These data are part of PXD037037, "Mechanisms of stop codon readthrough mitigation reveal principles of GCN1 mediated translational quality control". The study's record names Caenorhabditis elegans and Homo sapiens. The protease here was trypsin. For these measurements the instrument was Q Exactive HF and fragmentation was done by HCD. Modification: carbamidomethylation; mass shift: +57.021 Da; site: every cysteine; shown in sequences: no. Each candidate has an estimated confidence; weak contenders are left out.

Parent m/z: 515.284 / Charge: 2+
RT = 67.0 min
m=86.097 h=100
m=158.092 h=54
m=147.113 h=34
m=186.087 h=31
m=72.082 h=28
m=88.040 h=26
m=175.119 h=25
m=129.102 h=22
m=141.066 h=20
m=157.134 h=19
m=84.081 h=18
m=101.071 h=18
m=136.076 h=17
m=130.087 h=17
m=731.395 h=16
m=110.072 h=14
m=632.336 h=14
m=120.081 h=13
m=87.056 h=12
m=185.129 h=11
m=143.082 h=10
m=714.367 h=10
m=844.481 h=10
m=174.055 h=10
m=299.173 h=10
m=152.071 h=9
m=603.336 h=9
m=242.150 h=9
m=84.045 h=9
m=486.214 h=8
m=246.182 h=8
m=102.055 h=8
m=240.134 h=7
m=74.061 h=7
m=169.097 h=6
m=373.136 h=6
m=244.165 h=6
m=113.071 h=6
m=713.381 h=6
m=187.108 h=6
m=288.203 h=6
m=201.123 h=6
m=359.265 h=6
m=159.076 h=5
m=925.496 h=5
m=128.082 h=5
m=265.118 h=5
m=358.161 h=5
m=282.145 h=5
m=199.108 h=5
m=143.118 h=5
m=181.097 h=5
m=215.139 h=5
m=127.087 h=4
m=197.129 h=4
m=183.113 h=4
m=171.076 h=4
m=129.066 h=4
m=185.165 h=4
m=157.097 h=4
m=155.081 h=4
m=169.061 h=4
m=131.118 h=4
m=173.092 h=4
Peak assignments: 86.097 Imm-L/I | 158.092 a2 | 147.113 y1 | 186.087 b2 | 72.082 Imm-V | 88.040 Imm-D | 129.102 y1-18 | 157.134 AL-28 internal | 84.081 Imm-K-17 | 101.071 Imm-Q | 130.087 y1-17 | 731.395 y6 | 87.056 a1 | 185.129 AL internal | 714.367 y6-17 | 844.481 y7 | 299.173 b3 | 603.336 y5 | 242.150 LQ internal | 84.045 Imm-E-18 | 246.182 y2 | 102.055 Imm-E | 373.136 QED internal | 713.381 y6-18 | 359.265 y3 | 358.161 EDL internal | 282.145 b3-17 | 169.061 b2-17
Candidate: NALQEDLVK
P(correct): 0.99
Modifications: none
Bonds covered: 6 of 8
From protein: Erlin (erl-1, A3QMC6)
Residues: 148-156
Residues whose order the peaks leave open: N1-A2, E5-D6